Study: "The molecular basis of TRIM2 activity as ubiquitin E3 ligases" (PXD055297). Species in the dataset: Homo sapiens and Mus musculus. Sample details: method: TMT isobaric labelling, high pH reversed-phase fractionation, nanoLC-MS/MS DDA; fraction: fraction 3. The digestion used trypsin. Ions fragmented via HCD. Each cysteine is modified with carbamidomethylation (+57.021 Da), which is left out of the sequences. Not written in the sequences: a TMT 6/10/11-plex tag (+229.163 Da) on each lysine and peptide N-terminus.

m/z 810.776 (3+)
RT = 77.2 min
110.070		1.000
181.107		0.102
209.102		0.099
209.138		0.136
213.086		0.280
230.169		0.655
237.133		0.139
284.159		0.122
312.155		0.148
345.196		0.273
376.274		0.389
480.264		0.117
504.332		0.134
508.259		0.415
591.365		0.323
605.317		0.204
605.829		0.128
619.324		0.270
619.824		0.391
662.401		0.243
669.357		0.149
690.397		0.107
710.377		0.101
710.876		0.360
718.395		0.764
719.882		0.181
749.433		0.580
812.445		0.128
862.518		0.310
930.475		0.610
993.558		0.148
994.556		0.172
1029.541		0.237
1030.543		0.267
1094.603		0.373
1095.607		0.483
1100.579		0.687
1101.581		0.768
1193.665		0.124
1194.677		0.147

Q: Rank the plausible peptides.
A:
1. DYPLPDVAHVTMLSASQK (firm, 99%)

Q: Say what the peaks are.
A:
376.274 y1 +K
504.332 y2 +Q
591.365 y3 +S
662.401 y4 +A
749.433 y5 +S
862.518 y6 +L
993.558 y7 +M
1094.603 y8 +T
1193.665 y9 +V
345.196 b1 +D
508.259 b2 +Y
605.317 b3 +P
718.395 b4 +L
930.475 b6 +PD
1029.541 b7 +V
1100.579 b8 +A
619.324 b9^2 +H
710.377 b11-H2O^2
480.264 a2
690.397 a4
181.107 internal AH-CO
209.102 internal AH
209.138 internal HV-CO
213.086 internal PD
237.133 internal HV
312.155 internal PDV
110.070 imm(H)
230.169 tag ion
619.824 b9^2 iso1
994.556 y7 iso1
1030.543 b7 iso1
1095.607 y8 iso1
1101.581 b8 iso1
1194.677 y9 iso1

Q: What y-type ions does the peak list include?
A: y1, y2, y3, y4, y5, y6, y7, y8 and y9.